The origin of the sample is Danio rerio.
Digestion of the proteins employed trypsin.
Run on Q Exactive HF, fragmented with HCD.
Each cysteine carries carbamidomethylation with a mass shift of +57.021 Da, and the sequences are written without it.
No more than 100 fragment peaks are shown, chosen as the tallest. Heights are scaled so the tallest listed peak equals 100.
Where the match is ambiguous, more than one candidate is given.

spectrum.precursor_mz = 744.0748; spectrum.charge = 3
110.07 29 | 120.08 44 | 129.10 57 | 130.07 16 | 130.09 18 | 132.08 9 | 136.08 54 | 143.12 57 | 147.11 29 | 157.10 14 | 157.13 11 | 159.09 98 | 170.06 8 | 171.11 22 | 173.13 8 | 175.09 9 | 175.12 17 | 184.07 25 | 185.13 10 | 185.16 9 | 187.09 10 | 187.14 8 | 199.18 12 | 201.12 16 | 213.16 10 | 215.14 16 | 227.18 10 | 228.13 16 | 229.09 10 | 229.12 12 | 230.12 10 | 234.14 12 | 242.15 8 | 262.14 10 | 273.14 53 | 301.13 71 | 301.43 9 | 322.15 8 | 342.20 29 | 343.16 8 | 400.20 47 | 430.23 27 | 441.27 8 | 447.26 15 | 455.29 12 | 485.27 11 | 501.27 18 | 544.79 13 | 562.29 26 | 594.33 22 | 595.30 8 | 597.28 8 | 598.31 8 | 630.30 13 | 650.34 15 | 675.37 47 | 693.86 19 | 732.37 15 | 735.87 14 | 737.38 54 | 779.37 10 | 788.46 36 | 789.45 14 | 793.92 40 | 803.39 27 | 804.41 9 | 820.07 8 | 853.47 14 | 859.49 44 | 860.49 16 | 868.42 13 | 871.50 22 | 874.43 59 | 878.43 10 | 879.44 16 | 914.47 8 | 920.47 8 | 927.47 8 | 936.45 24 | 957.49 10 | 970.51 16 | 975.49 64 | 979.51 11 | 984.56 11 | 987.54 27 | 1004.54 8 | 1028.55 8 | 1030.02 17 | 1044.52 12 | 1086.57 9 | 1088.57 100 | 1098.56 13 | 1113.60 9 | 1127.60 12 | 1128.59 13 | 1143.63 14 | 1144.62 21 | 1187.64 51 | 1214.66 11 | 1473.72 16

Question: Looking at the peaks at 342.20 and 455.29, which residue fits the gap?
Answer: With a residue mass of 113.08, leucine or isoleucine (L/I) matches the gap of 113.09.

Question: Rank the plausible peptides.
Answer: LDILVNNAYAGVQAILDNVSK
Match probability: 99%

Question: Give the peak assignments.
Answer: 129.10 y1-H2O, 130.09 y1-NH3, 136.08 immonium Y, 147.11 y1, 201.12 a2, 228.13 int(AGV), 229.12 b2, 234.14 y2, 273.14 y5-NH3^2+, 342.20 b3, 343.16 int(LDN), 430.23 y4-NH3, 441.27 int(DILV), 447.26 y4, 455.29 b4, 485.27 y9-H2O^2+, 562.29 y5, 675.37 y6, 788.46 y7, 853.47 b8, 859.49 y8, 970.51 y9-NH3, 987.54 y9, 1143.63 y11, 1144.62 b11, 1214.66 y12

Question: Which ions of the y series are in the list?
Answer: y1, y2, y4, y5, y6, y7, y8, y9, y11 and y12.